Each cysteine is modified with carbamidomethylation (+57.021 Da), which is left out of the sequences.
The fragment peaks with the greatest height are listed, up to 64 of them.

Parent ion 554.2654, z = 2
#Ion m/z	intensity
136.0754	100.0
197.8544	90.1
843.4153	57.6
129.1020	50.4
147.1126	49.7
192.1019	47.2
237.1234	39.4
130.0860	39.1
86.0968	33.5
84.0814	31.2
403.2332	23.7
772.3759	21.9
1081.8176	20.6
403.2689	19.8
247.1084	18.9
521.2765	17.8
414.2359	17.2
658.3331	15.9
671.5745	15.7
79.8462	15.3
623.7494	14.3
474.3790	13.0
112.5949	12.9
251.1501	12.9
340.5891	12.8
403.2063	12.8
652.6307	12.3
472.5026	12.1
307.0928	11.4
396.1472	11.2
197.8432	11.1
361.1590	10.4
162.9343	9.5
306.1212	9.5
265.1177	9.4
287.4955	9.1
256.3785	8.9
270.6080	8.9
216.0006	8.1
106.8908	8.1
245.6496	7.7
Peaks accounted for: 147.11 (y1+ +K), 521.28 (y4+ +CTI), 658.33 (y5+ +H), 772.38 (y6+ +N), 843.42 (y7+ +A), 265.12 (b2+ +YT), 129.10 (y1-H2O+), 130.09 (y1-NH3+), 247.11 (b2-H2O+), 237.12 (a2+), 84.08 (immonium K-NH3), 86.10 (immonium L/I), 136.08 (immonium Y)
Proposed peptides:
  YTANHCTIK	very strong, 99%
Modifications: only the fixed ones
Chemical formula: C47H74N14O15S
Calculated mass: 1106.5179 Da
Mass error: -1.5 ppm
Cleavages seen: 5 of 8
From protein: Agenet-like domain-containing protein (A0A3Q0KGB7)
Position in protein: 33-41
Neutral mass: 1106.516 Da

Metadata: Organism(s): Schistosoma mansoni. Recorded for this sample: material: esophageal fragment of adult worm; time: adult, 45 days after mouse infection. The protease used was trypsin. The mass spectrometer was Q Exactive HF.